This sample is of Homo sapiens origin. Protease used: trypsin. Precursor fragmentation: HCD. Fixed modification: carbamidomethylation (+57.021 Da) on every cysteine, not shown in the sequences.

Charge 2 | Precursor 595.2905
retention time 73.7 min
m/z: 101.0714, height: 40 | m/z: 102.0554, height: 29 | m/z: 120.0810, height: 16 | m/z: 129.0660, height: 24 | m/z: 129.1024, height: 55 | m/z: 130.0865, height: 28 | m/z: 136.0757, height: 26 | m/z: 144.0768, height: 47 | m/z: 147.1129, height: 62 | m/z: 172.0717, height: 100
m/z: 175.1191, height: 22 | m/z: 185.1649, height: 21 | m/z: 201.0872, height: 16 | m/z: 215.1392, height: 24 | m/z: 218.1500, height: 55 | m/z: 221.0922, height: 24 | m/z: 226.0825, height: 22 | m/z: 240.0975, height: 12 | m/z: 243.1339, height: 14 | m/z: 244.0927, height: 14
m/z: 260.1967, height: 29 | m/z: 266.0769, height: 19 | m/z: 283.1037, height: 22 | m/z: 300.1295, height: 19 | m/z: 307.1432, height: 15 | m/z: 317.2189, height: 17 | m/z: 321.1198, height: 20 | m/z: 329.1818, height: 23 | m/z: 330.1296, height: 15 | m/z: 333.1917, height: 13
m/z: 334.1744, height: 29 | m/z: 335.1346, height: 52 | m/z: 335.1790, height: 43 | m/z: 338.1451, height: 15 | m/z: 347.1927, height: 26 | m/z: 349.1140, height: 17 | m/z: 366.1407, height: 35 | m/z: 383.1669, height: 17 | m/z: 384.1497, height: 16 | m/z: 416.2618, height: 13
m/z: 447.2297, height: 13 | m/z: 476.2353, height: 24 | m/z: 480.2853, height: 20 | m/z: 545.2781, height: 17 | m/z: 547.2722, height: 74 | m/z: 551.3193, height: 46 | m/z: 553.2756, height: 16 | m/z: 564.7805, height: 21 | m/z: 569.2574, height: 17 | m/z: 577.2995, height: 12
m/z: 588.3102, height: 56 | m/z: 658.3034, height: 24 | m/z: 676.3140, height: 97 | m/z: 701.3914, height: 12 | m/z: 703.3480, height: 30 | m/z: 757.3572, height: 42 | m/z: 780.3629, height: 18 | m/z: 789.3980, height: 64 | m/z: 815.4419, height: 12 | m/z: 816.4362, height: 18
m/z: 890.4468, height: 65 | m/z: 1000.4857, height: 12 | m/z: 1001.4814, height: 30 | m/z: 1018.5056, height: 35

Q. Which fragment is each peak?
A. y1 (147.1129), y2 (218.1500), y3 (347.1927), y4 (476.2353), y5 (547.2722), y6 (676.3140), y7 (789.3980), y8 (890.4468), y9 (1018.5056), b1 (172.0717), b2 (300.1295), y1-18 (129.1024), y1-17 (130.0865), y3-18 (329.1818), y6-18 (658.3034), y9-18 (1000.4857), y9-17 (1001.4814), b2-17 (283.1037), b3-18 (383.1669), b3-17 (384.1497), a1 (144.0768), internal EA (201.0872), internal TL (215.1392), internal LE (243.1339), internal EAE (330.1296), imm Q (101.0714), imm E (102.0554)

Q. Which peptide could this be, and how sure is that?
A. [+43.0058]-QQTLEAEEAK
Assignment confidence: high, 99%

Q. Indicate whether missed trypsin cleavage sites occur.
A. No missed sites.

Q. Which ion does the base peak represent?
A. Ion: b1. m/z: 172.0717. Corresponds to the first residue (Q), charge 1+.

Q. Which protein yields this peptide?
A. Drebrin (DBN1, Q16643), residues 239 to 248.